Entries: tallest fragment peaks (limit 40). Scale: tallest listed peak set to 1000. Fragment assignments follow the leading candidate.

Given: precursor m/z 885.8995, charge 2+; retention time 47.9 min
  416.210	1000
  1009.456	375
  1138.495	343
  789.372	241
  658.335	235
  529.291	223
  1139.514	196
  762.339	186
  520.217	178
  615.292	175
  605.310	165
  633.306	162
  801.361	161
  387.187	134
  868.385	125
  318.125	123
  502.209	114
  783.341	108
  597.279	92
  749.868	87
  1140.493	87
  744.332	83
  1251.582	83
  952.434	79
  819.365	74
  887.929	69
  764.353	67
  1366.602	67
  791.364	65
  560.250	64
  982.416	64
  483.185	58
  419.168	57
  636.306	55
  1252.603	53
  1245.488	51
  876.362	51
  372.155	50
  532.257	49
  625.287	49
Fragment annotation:
* 416.210 = y4+
* 529.291 = y5+
* 658.335 = y6+
* 789.372 = y7+
* 952.434 = y8+
* 1009.456 = y9+
* 1138.495 = y10+
* 1251.582 = y11+
* 1366.602 = y12+
* 520.217 = b5+
* 633.306 = b6+
* 762.339 = b7+
* 819.365 = b8+
* 982.416 = b9+
* 387.187 = b4-H2O+
* 502.209 = b5-H2O+
* 615.292 = b6-H2O+
* 744.332 = b7-H2O+
* 801.361 = b8-H2O+
* 605.310 = a6+
* 791.364 = a8+
* 318.125 = int(TTD)
Top candidate: TTTTDIEGYMELPDGK (near certain, 99%)
Mods: none | Elemental formula: C75H119N17O30S | Monoisotopic mass: 1769.8029 Da | Mass error: -10.4 ppm | Share of listed intensity explained: 76% | Bond coverage: 9 of 15 | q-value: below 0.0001 | Neutral mass: 1769.784 Da

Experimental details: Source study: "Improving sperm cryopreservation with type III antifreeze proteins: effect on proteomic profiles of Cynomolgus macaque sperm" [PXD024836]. Experimental condition: organism: Macaca fascicularis; material: sperm. Protease used: trypsin. Instrument of acquisition: timsTOF Pro.